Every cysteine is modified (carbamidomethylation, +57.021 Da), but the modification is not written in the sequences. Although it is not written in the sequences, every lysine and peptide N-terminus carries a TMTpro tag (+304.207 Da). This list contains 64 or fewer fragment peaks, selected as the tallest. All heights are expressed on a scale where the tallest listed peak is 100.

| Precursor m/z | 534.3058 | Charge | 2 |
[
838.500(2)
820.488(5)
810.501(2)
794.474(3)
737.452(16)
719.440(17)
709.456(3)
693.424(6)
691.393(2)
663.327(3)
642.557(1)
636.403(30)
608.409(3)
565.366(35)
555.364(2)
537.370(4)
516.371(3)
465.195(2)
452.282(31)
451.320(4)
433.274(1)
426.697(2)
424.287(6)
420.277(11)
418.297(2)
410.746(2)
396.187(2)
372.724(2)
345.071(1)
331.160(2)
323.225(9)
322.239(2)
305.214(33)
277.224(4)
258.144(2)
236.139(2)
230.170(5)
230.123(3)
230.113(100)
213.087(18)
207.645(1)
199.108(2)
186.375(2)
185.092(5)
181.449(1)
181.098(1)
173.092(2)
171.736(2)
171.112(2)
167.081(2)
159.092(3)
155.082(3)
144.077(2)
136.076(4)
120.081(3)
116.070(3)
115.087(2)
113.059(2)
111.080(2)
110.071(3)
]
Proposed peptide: FLATTPN [90%]
Explained intensity: 75%
Cleavages seen: 5 of 6
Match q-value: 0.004
Neutral mass: 1066.597 Da
Termini: one end was not made by the enzyme
Order not shown by the fragments: P6-N7
Fragment ions:
- y_2, 230.11
- y_3, 331.16
- b_1, 452.28
- b_2, 565.37
- b_3, 636.40
- b_4, 737.45
- b_5, 838.50
- y_2-17, 213.09
- b_4-18, 719.44
- b_5-18, 820.49
- a_1, 424.29
- a_2, 537.37
- a_3, 608.41
- a_4, 709.46
- a_5, 810.50
- internal AT-18, 155.08
- internal TP-28, 171.11
- internal AT, 173.09
- internal TP-18, 181.10
- internal TP, 199.11
- F immonium, 120.08
- cleaved tag, 305.21

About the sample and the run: Origin (species): Homo sapiens. The peptides come from proteins digested with trypsin. The spectra come from Orbitrap Exploris 480, and fragmentation was by HCD.